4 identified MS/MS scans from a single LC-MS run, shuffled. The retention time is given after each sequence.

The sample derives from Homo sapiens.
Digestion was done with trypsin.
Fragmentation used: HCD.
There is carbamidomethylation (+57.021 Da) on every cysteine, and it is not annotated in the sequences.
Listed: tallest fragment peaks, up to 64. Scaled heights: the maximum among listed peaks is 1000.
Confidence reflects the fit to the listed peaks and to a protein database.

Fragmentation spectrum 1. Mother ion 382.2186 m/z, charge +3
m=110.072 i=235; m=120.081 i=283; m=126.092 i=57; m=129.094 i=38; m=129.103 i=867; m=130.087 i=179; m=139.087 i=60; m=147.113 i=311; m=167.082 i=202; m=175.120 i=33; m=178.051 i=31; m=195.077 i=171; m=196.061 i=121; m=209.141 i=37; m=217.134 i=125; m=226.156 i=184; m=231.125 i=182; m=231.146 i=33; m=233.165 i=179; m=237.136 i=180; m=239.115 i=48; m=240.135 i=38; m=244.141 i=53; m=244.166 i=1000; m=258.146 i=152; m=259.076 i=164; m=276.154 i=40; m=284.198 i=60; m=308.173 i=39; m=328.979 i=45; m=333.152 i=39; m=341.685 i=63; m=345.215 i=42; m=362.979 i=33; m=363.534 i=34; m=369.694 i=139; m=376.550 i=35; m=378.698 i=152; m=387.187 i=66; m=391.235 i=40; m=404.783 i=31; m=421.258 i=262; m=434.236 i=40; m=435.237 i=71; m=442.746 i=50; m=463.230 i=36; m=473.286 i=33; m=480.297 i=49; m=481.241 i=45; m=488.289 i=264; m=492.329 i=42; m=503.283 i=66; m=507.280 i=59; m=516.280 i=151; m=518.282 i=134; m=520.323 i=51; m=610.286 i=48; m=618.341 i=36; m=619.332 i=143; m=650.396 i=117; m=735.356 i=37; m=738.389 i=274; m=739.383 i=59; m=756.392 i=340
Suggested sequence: IFKHTLEEK
Estimated confidence: almost certain, 99%
Also possible: -
Fragment ions:
* 110.072 = imm. H
* 120.081 = imm. F
* 129.103 = y1-H2O
* 130.087 = y1-NH3
* 147.113 = y1
* 233.165 = a2
* 258.146 = y2-H2O
* 276.154 = y2
* 369.694 = y6-H2O^2
* 378.698 = y6^2
* 387.187 = y3-H2O
* 434.236 = y7-NH3^2
* 442.746 = y7^2
* 480.297 = int KHTL
* 481.241 = int HTLE
* 507.280 = y8-H2O^2
* 516.280 = y8^2
* 518.282 = y4
* 619.332 = y5
* 756.392 = y6
tR = 29.6 min

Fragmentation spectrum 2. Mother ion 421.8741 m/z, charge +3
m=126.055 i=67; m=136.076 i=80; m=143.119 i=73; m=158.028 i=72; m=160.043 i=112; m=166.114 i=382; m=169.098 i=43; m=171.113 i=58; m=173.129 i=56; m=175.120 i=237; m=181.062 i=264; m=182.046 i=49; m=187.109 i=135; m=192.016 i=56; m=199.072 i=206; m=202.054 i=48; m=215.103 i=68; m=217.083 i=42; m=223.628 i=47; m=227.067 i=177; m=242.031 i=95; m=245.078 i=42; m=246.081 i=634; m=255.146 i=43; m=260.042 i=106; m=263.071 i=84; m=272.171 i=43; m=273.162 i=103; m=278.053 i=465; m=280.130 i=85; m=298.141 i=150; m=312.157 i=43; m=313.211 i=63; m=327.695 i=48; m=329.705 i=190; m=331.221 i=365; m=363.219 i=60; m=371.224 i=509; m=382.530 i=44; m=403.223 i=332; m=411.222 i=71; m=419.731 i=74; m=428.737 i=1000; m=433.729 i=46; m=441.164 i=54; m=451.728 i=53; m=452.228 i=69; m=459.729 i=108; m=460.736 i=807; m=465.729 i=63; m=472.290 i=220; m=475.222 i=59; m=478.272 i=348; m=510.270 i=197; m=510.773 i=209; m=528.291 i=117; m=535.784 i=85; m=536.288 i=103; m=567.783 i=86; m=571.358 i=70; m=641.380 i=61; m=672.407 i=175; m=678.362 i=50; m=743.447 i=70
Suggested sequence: EDVDM(ox)LVDRR
Estimated confidence: almost certain, 99%
Also possible: -
Fragment ions:
* 166.114 = y2^2
* 175.120 = y1
* 217.083 = a2
* 223.628 = y3^2
* 227.067 = b2-H2O
* 245.078 = b2
* 273.162 = y4^2
* 313.211 = y2-H2O
* 329.705 = y5^2
* 331.221 = y2
* 371.224 = y6-CH4SO^2
* 403.223 = y6^2
* 428.737 = y7-CH4SO^2
* 441.164 = b4-H2O
* 451.728 = y7-H2O^2
* 460.736 = y7^2
* 475.222 = int VDM(ox)L
* 478.272 = y8-CH4SO^2
* 510.270 = y8^2
* 510.773 = y8^2 13C
* 528.291 = y4-NH3
* 535.784 = y9-CH4SO^2
* 536.288 = y9-CH4SO^2 13C
* 567.783 = y9^2
* 641.380 = y5-NH3
tR = 38.6 min

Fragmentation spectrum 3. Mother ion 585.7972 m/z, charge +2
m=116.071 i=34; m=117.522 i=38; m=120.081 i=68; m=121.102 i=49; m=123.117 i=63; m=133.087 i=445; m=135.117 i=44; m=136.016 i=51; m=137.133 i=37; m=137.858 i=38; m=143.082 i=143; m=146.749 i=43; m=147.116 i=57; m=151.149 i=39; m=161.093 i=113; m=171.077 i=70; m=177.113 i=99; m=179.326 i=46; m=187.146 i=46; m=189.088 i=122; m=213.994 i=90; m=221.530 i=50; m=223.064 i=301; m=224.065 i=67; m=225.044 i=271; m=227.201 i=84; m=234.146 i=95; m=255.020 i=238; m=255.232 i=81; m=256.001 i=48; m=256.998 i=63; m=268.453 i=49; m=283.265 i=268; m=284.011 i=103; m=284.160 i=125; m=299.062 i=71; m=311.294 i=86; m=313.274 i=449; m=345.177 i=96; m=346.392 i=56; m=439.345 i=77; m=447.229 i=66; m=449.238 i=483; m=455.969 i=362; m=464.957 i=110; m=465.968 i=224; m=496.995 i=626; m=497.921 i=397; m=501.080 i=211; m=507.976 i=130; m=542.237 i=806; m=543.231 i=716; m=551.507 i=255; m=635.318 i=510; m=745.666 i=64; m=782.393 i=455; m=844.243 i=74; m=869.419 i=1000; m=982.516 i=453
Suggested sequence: STLSFWSQSK
Estimated confidence: almost certain, 99%
Also possible: -
Fragment ions:
* 120.081 = imm. F
* 161.093 = a2
* 171.077 = b2-H2O
* 189.088 = b2
* 234.146 = y2
* 284.160 = b3-H2O
* 345.177 = y3-NH3
* 449.238 = y4
* 635.318 = y5
* 782.393 = y6
* 869.419 = y7
tR = 70.1 min

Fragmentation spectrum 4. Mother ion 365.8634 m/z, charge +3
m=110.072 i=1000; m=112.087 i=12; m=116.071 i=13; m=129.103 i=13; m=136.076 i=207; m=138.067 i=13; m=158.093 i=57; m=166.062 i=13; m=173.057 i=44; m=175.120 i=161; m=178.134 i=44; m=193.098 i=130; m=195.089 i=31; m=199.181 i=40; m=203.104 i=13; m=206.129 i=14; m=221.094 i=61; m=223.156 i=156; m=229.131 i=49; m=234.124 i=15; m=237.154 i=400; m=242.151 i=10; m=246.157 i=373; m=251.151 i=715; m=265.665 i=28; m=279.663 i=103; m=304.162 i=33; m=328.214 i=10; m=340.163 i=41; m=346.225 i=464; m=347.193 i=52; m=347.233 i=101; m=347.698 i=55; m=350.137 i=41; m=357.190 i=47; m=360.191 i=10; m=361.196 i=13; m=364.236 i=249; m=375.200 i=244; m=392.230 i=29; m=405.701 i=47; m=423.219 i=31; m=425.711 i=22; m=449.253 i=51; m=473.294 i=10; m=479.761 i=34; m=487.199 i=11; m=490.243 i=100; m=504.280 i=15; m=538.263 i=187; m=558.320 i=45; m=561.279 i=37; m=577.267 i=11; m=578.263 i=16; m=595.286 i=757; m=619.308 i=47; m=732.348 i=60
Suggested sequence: HLLHGYEAR
Estimated confidence: almost certain, 99%
Also possible: -
Fragment ions:
* 110.072 = imm. H
* 112.087 = imm. R-NH3
* 136.076 = imm. Y
* 158.093 = y1-NH3
* 175.120 = y1
* 193.098 = int GY-CO
* 195.089 = int HG
* 221.094 = int GY
* 223.156 = a2
* 229.131 = y2-NH3
* 246.157 = y2
* 251.151 = b2
* 279.663 = b5^2
* 346.225 = b3-H2O
* 350.137 = int GYE
* 357.190 = y3-H2O
* 360.191 = p-NH3^3
* 361.196 = b6^2
* 364.236 = b3
* 375.200 = y3
* 423.219 = y7^2
* 425.711 = b7^2
* 479.761 = y8^2
* 487.199 = int HGYE
* 538.263 = y4
* 558.320 = b5
* 578.263 = y5-NH3
* 595.286 = y5
* 732.348 = y6
tR = 27.1 min